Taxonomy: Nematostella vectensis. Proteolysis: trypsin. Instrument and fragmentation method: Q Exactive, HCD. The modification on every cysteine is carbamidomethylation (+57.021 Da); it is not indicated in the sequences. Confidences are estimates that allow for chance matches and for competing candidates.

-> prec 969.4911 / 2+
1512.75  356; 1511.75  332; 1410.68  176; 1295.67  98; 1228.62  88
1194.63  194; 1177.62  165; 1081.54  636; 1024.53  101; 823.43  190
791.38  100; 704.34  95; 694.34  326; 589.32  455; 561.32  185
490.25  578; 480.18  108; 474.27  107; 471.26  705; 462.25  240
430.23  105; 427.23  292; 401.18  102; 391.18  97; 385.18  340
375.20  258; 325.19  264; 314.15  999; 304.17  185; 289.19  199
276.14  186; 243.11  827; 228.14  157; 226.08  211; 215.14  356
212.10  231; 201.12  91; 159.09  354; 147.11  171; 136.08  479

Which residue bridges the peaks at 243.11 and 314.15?
Observed difference: 71.04. Matching residue: alanine (A). Residue mass: 71.04.

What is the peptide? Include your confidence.
NQALTDTLGSYDWAIAAK (confidence 99%)

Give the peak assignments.
147.11 y1, 289.19 y3, 1081.54 y10, 1194.63 y11, 1295.67 y12, 1410.68 y13, 1511.75 y14, 243.11 b2, 314.15 b3, 427.23 b4, 201.12 y2-NH3, 226.08 b2-NH3, 215.14 internal LT, 136.08 imm Y, 159.09 imm W, 1512.75 y14 isotope